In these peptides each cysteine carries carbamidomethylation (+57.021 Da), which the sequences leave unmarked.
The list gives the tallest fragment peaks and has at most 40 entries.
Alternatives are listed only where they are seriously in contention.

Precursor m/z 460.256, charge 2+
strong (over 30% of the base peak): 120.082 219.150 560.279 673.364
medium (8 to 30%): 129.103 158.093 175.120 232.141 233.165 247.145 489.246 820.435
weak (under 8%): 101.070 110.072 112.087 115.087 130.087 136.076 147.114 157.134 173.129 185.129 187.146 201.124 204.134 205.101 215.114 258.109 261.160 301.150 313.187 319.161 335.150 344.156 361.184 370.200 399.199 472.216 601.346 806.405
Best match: VFLAQEGR
Conf.: 0.99
Elemental formula: C41H66N12O12
Theoretical neutral mass: 918.4923 Da
Matched intensity: 83%
Cleavages seen: 7 of 7
Source protein: MBL fold metallo-hydrolase (FUT82_13275, A0A0B7GRV1)
Protein positions: 311-318
Precursor neutral mass: 918.497 Da
Order not shown by the fragments: none
Peak labels: immonium Q = 101.070 | immonium R-NH3 = 112.087 | immonium F = 120.082 | int(LA-CO) = 157.134 | y1-NH3+ = 158.093 | y1+ = 175.120 | int(LA) = 185.129 | y2-NH3+ = 215.114 | a2+ = 219.150 | y2+ = 232.141 | int(FL-CO) = 233.165 | b2+ = 247.145 | int(QE) = 258.109 | int(FL) = 261.160 | int(LAQ) = 313.187 | y3-NH3+ = 344.156 | y3+ = 361.184 | y4-NH3+ = 472.216 | y4+ = 489.246 | y5+ = 560.279 | y6+ = 673.364 | y7+ = 820.435

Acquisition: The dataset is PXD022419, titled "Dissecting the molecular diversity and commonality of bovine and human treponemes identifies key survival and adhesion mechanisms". Experimental condition: material: cell pellet. The digesting enzyme was trypsin. Data acquired on Q Exactive.